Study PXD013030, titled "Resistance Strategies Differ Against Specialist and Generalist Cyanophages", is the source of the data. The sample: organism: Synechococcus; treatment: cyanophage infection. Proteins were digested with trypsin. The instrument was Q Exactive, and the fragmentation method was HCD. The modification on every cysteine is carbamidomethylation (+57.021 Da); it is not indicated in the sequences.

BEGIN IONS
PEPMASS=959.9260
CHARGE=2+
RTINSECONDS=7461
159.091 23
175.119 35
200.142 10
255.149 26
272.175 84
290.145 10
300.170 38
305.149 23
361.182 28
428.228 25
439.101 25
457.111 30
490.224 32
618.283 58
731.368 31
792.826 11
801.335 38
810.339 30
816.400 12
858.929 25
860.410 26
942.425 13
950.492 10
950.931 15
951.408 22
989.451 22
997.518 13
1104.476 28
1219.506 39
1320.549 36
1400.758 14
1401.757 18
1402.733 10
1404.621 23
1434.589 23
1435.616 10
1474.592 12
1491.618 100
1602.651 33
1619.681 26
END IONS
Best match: WLQGNTDDEEIQEADR (almost certain)
PTMs: none; Precursor mass error: +1.8 ppm; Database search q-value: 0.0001; Order not shown by the fragments: W1-L2
Assignments:
159.09,immonium W
175.12,y1
272.18,a2
290.15,y2
300.17,b2
361.18,y3
428.23,b3
490.22,y4
618.28,y5
731.37,y6
801.34,y14-18^2+
810.34,y14^2+
860.41,y7
951.41,precursor-17^2+
989.45,y8
1104.48,y9
1219.51,y10
1320.55,y11
1434.59,y12
1474.59,y13-17
1491.62,y13
1602.65,y14-17
1619.68,y14